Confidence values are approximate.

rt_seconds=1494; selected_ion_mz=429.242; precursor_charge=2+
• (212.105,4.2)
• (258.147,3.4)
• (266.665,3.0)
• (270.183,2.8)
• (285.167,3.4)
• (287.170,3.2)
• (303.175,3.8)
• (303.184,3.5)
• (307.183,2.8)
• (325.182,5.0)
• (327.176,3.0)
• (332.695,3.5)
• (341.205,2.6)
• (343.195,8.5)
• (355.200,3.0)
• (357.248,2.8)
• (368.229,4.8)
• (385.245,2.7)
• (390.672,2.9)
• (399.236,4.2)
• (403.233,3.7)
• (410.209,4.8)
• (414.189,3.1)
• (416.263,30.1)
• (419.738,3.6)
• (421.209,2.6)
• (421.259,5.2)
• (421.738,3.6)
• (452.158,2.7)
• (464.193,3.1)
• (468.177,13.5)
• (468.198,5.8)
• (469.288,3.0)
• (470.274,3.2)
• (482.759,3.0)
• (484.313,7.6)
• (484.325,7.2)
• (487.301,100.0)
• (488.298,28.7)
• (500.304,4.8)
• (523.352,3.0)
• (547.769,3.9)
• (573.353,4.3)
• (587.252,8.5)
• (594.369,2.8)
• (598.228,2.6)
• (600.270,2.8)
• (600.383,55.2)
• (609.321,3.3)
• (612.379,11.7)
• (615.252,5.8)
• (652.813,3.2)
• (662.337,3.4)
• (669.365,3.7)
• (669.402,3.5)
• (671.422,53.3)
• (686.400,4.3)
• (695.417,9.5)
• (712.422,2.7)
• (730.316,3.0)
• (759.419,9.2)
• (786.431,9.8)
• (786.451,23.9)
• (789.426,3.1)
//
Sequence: ADAIALQR
Estimated confidence: good, 90%
Also possible: n/a
Formula: C36H64N12O12 | Intensity explained: 51% | Backbone bonds with an ion: 6 of 7 | Source protein: Chaperone protein DnaK (dnaK, A0A3M7LBM4) | Neutral mass: 856.469 Da
Fragment ions: 487.301 = y4, 600.383 = y5, 671.422 = y6, 416.263 = y3, 786.451 = y7, 399.236 = y3-17, 303.175 = y2, 285.167 = y2-18, 470.274 = y4-17, 469.288 = y4-18

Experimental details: Material from Chryseobacterium nematophagum was analysed. Sample conditions: material: culture supernatant (secreted proteins); time: overnight culture; extract: TCA precipitation. Enzymatic digestion was performed using trypsin. The peptides were measured on timsTOF HT.